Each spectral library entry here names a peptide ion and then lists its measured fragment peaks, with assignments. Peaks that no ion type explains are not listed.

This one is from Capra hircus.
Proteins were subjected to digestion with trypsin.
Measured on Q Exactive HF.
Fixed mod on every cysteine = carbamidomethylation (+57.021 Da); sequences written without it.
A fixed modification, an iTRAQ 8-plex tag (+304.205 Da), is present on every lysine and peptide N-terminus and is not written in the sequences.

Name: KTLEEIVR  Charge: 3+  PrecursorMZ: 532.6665
102.055:157 (imm. E)
112.087:87 (imm. R-17)
158.093:193 (y1-17)
175.119:1000 (y1)
257.162:124 (y2-17)
369.255:459 (b1(2+))
387.273:262 (y3)
419.781:160 (b2(2+))
473.225:81 (internal TLEE)
476.325:114 (b3(2+))
516.318:313 (y4)
540.844:370 (b4(2+))
605.364:405 (b5(2+))
645.358:217 (y5)
758.438:232 (y6)
859.490:542 (y7)
P(correct): 99%

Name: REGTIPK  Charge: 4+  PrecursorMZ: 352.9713
112.087:125 (imm. R-17)
231.160:263 (b1(2+))
274.687:566 (y2(2+))
295.681:188 (b2(2+))
305.209:192 (whole tag)
324.191:256 (b3(2+))
365.709:520 (b4-18(2+))
374.713:823 (b4(2+))
431.259:149 (b5(2+))
451.314:1000 (y1)
548.368:204 (y2)
720.428:254 (a4)
730.421:330 (b4-18)
748.420:212 (b4)
P(correct): 99%

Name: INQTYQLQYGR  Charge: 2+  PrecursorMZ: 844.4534
101.071:212 (imm. Q)
112.087:99 (imm. R-17)
136.076:303 (imm. Y)
158.092:171 (y1-17)
175.119:315 (y1)
215.112:100 (y2-17)
232.140:168 (y2)
242.151:118 (internal QL)
243.109:137 (internal NQ)
292.130:198 (internal YQ)
370.207:74 (internal QLQ)
378.176:148 (y3-17)
390.298:183 (a1)
393.175:112 (internal QTY)
395.205:214 (y3)
418.293:494 (b1)
506.238:108 (y4-17)
523.261:198 (y4)
532.336:207 (b2)
619.326:61 (y5-17)
636.349:223 (y5)
660.397:178 (b3)
743.434:80 (b4-18)
747.378:108 (y6-17)
761.443:116 (b4)
764.403:205 (y6)
924.504:94 (b5)
927.471:322 (y7)
1028.515:297 (y8)
1052.565:172 (b6)
1139.549:110 (y9-17)
1156.581:260 (y9)
1253.591:185 (y10-17)
1270.618:1000 (y10)
P(correct): 99%

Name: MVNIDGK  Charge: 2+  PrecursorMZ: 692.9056
104.053:62 (imm. M)
214.119:60 (internal VN)
305.209:218 (whole tag)
408.255:195 (a1)
436.249:1000 (b1)
451.314:135 (y1)
507.330:113 (a2)
508.335:450 (y2)
535.317:283 (b2)
621.365:63 (a3)
623.365:163 (y3)
649.361:498 (b3)
734.452:69 (a4)
736.448:63 (y4)
762.449:122 (b4)
850.490:121 (y5)
877.473:176 (b5)
934.495:35 (b6)
949.559:95 (y6)
P(correct): 99%